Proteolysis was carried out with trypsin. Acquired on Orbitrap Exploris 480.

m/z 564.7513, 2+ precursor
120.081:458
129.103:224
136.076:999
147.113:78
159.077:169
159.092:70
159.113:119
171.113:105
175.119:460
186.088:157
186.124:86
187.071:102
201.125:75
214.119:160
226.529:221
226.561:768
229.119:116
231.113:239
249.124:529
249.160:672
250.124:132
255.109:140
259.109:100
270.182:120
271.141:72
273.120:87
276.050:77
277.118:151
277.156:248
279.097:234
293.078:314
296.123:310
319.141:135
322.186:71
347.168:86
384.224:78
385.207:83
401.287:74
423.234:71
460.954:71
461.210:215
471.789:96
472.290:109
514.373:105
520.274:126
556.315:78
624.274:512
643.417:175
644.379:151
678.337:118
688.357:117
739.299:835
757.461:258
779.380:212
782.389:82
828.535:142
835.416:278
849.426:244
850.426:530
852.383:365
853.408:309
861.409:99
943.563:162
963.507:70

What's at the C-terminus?
Arginine, symbol R.

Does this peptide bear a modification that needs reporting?
No reportable modification.

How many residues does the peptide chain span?
Number of residues: 9.

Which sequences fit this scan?
- EFIDYNGDR (99%)

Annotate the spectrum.
120.081 (imm F); 136.076 (imm Y); 175.119 (y1+); 249.124 (a2+); 259.109 (b2-H2O+); 273.120 (y2-NH3+); 277.118 (b2+); 347.168 (y3+); 461.210 (y4+); 624.274 (y5+); 739.299 (y6+); 852.383 (y7+)

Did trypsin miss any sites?
Missed sites: 0.

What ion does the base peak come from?
The ion imm Y accounts for m/z 136.076: the immonium ion of tyrosine.

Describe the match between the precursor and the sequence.
Against the calculated m/z of 564.7515, the error is -0.3 ppm.

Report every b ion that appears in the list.
b2.